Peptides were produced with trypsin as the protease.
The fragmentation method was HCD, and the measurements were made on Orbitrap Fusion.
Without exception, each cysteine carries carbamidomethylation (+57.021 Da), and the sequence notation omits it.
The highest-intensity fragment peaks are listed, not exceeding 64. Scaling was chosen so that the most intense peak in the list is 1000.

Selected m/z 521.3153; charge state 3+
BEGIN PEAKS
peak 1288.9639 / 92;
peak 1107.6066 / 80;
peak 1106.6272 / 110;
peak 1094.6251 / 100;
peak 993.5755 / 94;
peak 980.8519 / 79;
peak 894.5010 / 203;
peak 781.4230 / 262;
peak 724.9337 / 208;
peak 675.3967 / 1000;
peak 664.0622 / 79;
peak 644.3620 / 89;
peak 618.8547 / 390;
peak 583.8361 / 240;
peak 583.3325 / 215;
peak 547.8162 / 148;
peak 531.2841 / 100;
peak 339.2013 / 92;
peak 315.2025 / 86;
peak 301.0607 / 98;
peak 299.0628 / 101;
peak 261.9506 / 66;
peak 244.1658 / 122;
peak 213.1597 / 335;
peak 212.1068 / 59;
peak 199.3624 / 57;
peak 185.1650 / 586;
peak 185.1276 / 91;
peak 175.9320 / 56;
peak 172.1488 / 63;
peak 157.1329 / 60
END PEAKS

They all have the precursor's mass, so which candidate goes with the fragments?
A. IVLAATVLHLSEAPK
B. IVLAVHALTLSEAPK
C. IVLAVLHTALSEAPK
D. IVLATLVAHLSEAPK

A, IVLAATVLHLSEAPK. Series b and y, matched ions: 14 for A, 9 for B, 9 for C and 10 for D.

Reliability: 99%
Peak identities:
157.1329  LA-CO internal
185.1276  LA internal
185.1650  a2
213.1597  b2
244.1658  y2
315.2025  y3
531.2841  y5
547.8162  y10++
583.3325  y11++
583.8361  y11++ isotope
618.8547  y12++
644.3620  y6
675.3967  y13++
724.9337  y14++
781.4230  y7
894.5010  y8
993.5755  y9
1094.6251  y10